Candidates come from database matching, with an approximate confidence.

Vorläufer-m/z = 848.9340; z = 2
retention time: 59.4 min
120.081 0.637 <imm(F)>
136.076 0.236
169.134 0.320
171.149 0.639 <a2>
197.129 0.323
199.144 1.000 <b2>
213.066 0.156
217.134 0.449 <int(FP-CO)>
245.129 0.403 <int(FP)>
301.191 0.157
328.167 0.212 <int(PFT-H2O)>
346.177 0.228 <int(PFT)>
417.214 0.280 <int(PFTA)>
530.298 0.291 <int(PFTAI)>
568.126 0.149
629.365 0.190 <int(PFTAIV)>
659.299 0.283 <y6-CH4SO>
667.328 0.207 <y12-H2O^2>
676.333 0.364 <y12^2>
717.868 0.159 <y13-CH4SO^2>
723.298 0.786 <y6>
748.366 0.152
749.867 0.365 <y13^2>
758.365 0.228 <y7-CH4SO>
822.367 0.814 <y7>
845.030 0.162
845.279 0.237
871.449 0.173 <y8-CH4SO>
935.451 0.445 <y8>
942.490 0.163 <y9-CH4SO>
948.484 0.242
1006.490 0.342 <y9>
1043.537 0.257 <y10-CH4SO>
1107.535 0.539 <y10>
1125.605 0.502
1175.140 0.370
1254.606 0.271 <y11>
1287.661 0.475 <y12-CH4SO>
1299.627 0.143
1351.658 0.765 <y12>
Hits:
1. VVFPFTAIVGQDEM[+15.9949]K 99%
Mods: oxidation on M14; Chemical formula: C78H121N17O23S; Monoisotopic mass: 1695.8542 Da; Precursor error: -0.4 ppm; Backbone bonds with an ion: 8 of 14; Protein match: Magnesium-chelatase subunit ChlI (chlI, P51634); Location: 14-28; Measured neutral mass: 1695.853 Da

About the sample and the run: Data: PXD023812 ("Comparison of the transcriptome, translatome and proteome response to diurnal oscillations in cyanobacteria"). This one is from Synechocystis sp. PCC 6803 substr. GT-I. Protein cleavage by trypsin. The peptide ions were fragmented by HCD; the mass spectrometer was Q Exactive HF.